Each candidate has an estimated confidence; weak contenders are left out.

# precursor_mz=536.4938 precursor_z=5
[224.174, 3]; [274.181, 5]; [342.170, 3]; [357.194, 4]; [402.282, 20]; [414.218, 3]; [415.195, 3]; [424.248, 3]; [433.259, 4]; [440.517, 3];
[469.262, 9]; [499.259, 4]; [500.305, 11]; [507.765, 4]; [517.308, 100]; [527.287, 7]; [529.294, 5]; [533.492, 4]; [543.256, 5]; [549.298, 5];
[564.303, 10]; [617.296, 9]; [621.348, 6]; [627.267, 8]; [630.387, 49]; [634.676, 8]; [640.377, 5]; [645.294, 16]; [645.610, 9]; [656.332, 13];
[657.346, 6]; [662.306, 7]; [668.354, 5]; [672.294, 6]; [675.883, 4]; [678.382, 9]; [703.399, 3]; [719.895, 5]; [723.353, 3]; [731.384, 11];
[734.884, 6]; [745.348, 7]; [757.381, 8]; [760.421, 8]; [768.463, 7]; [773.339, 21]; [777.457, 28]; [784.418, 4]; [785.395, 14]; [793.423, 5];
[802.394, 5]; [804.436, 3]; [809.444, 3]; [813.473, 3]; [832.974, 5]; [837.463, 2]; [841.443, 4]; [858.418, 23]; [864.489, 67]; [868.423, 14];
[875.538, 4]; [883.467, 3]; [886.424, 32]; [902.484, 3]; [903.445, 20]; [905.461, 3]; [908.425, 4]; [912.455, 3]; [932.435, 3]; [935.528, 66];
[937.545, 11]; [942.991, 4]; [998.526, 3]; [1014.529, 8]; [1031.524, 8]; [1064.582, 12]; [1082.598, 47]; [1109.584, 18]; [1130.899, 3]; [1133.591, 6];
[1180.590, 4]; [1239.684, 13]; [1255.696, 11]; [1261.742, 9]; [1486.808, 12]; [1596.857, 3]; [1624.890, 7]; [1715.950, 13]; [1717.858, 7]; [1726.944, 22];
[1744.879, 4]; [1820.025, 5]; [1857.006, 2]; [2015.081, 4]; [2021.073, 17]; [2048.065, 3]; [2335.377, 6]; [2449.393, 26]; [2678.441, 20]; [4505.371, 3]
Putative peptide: DLKPQNLLIDDKGTIKLADFGLAR with an aluminium ion in place of three protons (+23.958 Da); the site is not settled [40%]
Observed mass: 2677.433 Da
Peak annotations: 773.339 is y7, 886.424 is y8, 1014.529 is y9, 507.765 is y9++, 564.303 is y10++, 809.444 is b7, 832.974 is b15++, 868.423 is y8-H2O, 499.259 is y9-NH3++, 1109.584 is y10-H2O, 1133.591 is b10-NH3

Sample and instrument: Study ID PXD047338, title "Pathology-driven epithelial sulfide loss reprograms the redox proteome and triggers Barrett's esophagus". Sampled organism(s): Homo sapiens. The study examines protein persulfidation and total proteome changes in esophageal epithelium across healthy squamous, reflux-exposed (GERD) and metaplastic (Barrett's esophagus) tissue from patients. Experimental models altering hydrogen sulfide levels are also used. Sample details: material: esophageal biopsy. Peptides were generated by digestion with trypsin. Measurements were performed with timsTOF Pro 2 as the instrument.